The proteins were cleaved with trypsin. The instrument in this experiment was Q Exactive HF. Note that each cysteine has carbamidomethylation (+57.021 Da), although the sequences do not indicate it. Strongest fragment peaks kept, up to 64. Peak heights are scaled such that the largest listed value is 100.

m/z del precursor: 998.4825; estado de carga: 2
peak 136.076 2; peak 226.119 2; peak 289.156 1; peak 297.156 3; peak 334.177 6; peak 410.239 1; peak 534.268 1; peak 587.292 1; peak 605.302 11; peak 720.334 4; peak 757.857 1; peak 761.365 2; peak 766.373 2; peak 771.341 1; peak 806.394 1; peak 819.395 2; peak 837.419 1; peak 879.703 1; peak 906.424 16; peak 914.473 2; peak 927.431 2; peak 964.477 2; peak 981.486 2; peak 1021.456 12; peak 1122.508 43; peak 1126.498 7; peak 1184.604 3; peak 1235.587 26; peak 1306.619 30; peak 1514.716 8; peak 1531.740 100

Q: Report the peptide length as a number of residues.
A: 19 amino acid residues.

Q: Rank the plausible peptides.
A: AVYMPQAITDSVDASQGSR
How sure: 99%

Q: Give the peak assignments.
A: 1531.740 -> y_15 | 1122.508 -> y_11 | 1306.619 -> y_13 | 1235.587 -> y_12 | 906.424 -> y_9 | 1021.456 -> y_10 | 605.302 -> y_6 | 1514.716 -> y_15-NH3 | 334.177 -> b_3 | 720.334 -> y_7 | 297.156 -> int. PQA | 819.395 -> y_8 | 136.076 -> Imm-Y | 226.119 -> int. PQ | 766.373 -> y_15++ | 761.365 -> b_7 | 410.239 -> int. PQAI | 757.857 -> y_15-NH3++ | 587.292 -> y_6-H2O | 534.268 -> y_5

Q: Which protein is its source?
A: SUSA family (BN1205_028805, V4Z6L3, Toxoplasma gondii), residues 71 to 89.

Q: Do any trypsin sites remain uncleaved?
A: None present.